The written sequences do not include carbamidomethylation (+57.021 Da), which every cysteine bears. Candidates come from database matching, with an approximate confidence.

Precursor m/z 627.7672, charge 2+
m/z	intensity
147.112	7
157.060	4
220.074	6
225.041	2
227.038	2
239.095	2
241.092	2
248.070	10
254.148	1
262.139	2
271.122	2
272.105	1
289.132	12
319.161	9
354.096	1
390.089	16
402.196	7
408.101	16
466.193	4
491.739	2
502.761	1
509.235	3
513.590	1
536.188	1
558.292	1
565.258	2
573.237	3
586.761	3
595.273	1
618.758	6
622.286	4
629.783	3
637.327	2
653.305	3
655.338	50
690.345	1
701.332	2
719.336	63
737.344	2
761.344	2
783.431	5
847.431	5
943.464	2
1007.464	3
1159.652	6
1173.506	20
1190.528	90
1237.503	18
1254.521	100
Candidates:
1. CSCKPGVM[+15.9949]GDK | 0.99
Formula: C48H83N15O18S3
Share of listed intensity explained: 63%
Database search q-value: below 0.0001
Precursor neutral mass: 1253.520 Da
Order taken from the database: C1-S2
Fragment ions: 147.112 (y1), 220.074 (a2), 248.070 (b2), 254.148 (internal PGV), 262.139 (y2), 319.161 (y3), 390.089 (b3-H2O), 402.196 (y4-CH4SO), 408.101 (b3), 466.193 (y4), 536.188 (b4), 565.258 (y5), 618.758 (precursor-H2O 2+), 622.286 (y6), 655.338 (y7-CH4SO), 701.332 (y7-H2O), 719.336 (y7), 783.431 (y8-CH4SO), 847.431 (y8), 943.464 (y9-CH4SO), 1007.464 (y9), 1254.521 (precursor)

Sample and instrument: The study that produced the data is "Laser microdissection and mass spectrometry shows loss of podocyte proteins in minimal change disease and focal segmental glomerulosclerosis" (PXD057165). The sample material stems from Homo sapiens. Observational proteomic study comparing podocyte proteins in laser-microdissected glomeruli from kidney biopsies of adults with minimal change disease and primary focal segmental glomerulosclerosis against membranous nephropathy (proteinuric control) and time-zero kidney transplant biopsies (nonproteinuric control). Each case was processed and analysed separately by label-free LC-MS/MS. Sample conditions: material: kidney glomeruli (laser-microdissected, FFPE biopsy); clinical group: membranous nephropathy. The protease used was trypsin. Instrument | Q Exactive.